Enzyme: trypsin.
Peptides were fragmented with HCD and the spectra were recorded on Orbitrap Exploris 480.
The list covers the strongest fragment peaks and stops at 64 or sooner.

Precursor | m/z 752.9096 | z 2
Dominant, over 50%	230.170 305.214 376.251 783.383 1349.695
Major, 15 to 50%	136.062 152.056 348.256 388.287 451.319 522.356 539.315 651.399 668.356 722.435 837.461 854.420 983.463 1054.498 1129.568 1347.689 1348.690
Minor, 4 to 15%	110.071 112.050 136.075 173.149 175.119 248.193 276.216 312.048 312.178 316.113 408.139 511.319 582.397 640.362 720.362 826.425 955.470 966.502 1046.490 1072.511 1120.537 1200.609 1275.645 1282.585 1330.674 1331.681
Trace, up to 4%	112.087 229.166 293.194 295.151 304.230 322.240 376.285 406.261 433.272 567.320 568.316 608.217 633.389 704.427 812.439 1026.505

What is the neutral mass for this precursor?
The expression (m/z − 1.00728) × 2 evaluates to 1503.805 Da.

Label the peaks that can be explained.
{"136.08": "imm(Y)", "305.21": "whole tag", "316.11": "internal-EDA", "348.26": "a1", "376.25": "b1", "408.14": "internal-YED", "451.32": "y1", "511.32": "a2", "522.36": "y2", "539.32": "b2", "633.39": "y3-18", "640.36": "a3", "651.40": "y3", "668.36": "b3", "704.43": "y4-18", "722.44": "y4", "783.38": "b4", "826.43": "a5", "837.46": "y5", "854.42": "b5", "955.47": "a6", "966.50": "y6", "983.46": "b6", "1026.51": "a7", "1054.50": "b7", "1129.57": "y7"}

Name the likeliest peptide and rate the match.
(tmtpro)-AYEDAEAK(tmtpro) (confidence 99%)

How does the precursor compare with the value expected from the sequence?
Error -1.3 ppm vs. calculated m/z 752.9106.

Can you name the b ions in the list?
b1, b2, b3, b4, b5, b6 and b7.

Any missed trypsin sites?
No, none.

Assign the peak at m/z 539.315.
The ion observed at m/z 539.315 is b2. It represents the first 2 residues (AY), charge 1+.